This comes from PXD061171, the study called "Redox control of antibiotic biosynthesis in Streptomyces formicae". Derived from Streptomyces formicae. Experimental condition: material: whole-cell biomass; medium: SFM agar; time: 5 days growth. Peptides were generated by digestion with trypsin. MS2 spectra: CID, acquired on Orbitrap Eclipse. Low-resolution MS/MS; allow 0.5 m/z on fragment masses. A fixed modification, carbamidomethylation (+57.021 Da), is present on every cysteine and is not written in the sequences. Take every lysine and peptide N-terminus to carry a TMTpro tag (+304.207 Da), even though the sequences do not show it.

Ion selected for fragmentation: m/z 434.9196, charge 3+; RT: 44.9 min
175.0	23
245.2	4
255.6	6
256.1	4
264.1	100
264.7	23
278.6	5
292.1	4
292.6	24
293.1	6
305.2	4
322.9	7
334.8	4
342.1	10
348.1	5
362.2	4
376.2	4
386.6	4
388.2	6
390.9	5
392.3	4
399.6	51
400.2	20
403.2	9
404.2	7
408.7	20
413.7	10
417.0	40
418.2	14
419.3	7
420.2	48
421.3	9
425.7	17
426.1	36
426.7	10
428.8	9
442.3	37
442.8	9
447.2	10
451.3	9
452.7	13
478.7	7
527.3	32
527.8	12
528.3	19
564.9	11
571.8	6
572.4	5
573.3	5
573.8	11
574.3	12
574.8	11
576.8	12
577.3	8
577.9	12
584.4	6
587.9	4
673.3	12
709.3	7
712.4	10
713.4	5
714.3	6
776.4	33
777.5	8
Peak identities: 264.1 is y4++ | 420.2 is b1 | 442.3 is y7++ | 776.4 is b4 | 527.3 is y4 | 175.0 is y1 | 564.9 is b7++ | 421.3 is b1 isotope | 777.5 is b4 isotope | 392.3 is a1
Proposed peptides:
1. DLQDPVRR: 85%
Elemental formula: C49[13C]7H96N16[15N]2O17
Precursor mass error: -0.5 ppm
Share of listed intensity explained: 34%
Bond coverage: 3 of 7
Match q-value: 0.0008